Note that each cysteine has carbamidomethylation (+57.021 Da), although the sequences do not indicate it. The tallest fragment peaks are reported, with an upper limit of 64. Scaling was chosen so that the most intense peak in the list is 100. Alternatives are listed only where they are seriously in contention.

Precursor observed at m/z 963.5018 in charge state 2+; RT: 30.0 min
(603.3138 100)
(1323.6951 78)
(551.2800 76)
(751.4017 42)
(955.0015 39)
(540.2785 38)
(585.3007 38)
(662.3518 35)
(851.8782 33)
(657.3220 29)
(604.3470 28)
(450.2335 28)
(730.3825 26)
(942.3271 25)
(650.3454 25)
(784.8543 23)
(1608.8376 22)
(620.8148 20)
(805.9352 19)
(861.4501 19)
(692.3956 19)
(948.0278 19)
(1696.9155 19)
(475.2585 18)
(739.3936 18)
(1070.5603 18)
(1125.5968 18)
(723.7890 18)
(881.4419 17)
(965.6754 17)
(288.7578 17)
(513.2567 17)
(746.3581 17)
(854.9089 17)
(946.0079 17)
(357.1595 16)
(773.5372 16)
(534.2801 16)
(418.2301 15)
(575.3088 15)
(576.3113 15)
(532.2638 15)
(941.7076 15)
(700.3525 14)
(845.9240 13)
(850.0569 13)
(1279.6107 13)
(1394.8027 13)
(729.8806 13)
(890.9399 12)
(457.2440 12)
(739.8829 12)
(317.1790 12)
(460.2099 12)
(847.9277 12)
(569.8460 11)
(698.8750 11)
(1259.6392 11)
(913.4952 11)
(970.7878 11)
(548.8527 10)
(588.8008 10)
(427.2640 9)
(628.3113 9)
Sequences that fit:
- TKSTGGAPTFNITVTMTAK (prob. 99%)
Chemical formula: C83H140N22O28S; Calculated mass: 1924.9928 Da; Explained intensity: 47%; Precursor neutral mass: 1924.989 Da
Fragment ions: y4 (450.2335) | y5 (551.2800) | y6 (650.3454) | y7 (751.4017) | y10 (1125.5968) | y12 (1323.6951) | y12^2+ (662.3518) | b3 (317.1790) | b4 (418.2301) | b5 (475.2585) | b6 (532.2638) | b7 (603.3138) | b8 (700.3525) | b5-H2O (457.2440) | b7-H2O (585.3007) | b13-NH3 (1259.6392) | b15-H2O^2+ (729.8806) | b15-NH3^2+ (730.3825) | b17-H2O^2+ (845.9240) | b18-H2O^2+ (881.4419) | p-NH3^2+ (955.0015)

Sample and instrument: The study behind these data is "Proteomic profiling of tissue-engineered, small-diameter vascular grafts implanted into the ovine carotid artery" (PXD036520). The sample is from Ovis aries. The peptides result from digestion with trypsin. Spectra were acquired on timsTOF Pro.